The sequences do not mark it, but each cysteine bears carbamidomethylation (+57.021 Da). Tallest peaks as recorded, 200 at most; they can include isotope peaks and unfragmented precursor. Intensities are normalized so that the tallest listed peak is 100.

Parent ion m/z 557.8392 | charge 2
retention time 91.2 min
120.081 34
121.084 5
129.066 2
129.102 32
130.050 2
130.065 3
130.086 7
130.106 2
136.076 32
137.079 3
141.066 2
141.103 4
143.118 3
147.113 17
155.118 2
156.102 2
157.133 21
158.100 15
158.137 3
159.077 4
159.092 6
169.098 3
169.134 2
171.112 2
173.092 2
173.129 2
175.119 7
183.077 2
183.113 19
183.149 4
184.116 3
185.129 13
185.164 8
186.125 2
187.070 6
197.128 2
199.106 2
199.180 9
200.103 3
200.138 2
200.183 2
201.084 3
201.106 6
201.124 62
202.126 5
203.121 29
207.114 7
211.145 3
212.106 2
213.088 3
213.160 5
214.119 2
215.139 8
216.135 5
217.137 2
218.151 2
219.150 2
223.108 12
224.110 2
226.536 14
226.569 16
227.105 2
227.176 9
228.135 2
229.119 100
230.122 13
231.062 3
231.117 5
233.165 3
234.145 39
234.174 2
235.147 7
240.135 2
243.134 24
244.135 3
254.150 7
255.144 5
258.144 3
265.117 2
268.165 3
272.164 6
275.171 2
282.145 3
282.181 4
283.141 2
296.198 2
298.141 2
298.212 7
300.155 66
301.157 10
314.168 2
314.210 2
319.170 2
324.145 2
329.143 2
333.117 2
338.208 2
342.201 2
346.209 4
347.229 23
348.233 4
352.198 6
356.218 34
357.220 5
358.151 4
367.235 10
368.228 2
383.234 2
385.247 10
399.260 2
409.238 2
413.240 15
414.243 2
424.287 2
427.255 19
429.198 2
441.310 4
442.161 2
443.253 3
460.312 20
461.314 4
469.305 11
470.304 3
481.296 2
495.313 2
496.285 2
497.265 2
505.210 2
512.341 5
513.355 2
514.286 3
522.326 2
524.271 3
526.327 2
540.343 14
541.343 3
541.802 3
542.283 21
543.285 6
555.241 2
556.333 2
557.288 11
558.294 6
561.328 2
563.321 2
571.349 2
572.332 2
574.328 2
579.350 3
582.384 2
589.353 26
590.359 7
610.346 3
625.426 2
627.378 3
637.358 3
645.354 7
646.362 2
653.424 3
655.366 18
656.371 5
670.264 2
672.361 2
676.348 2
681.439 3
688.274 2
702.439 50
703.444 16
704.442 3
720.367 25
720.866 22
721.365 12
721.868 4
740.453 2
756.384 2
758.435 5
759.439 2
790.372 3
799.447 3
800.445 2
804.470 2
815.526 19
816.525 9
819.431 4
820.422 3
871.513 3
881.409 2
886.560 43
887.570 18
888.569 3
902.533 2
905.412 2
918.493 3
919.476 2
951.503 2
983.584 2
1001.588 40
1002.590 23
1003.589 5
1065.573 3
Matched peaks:
147.113  y1
234.145  y2
347.229  y3
460.312  y4
589.353  y5
702.439  y6
815.526  y7
886.560  y8
1001.588  y9
229.119  b2
300.155  b3
413.240  b4
526.327  b5
655.366  b6
129.102  y1-H2O
130.086  y1-NH3
216.135  y2-H2O
571.349  y5-H2O
572.332  y5-NH3
399.260  y7-H2O^2
983.584  y9-H2O
282.145  b3-H2O
637.358  b6-H2O
201.124  a2
385.247  a4
157.133  int. AL-CO
159.077  int. DA-CO
185.129  int. AL
187.070  int. DA
199.180  int. LL-CO
215.139  int. LE-CO
227.176  int. LL
243.134  int. LE
296.198  int. LIS-H2O
298.212  int. ALL
314.210  int. LIS
338.208  int. LLE-H2O
356.218  int. LLE
427.255  int. ALLE
443.253  int. ELIS
469.305  int. LLEL
158.137  int. AL-CO+i
200.183  int. LL-CO+i
202.126  a2+i
217.137  y2-H2O+i
230.122  b2+i
235.147  y2+i
244.135  int. LE+i
301.157  b3+i
348.233  y3+i
357.220  int. LLE+i
414.243  b4+i
461.314  y4+i
470.304  int. LLEL+i
590.359  y5+i
656.371  b6+i
703.444  y6+i
704.442  y6+2i
816.525  y7+i
887.570  y8+i
888.569  y8+2i
1002.590  y9+i
1003.589  y9+2i
Plausible peptides:
1. IDALLELISK: 0.99
PTMs: none
Calculated mass: 1113.6645 Da
Explained intensity: 59%
Protein: Zc3h12a-like Ribonuclease domain protein (Ferpe_0600, H9UB37)
Species: Fervidobacterium pennivorans
Precursor neutral mass: 1113.664 Da

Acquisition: Source species: Fervidobacterium pennivorans DSM 9078. Protease for the digest: trypsin. Recorded on Orbitrap Exploris 480.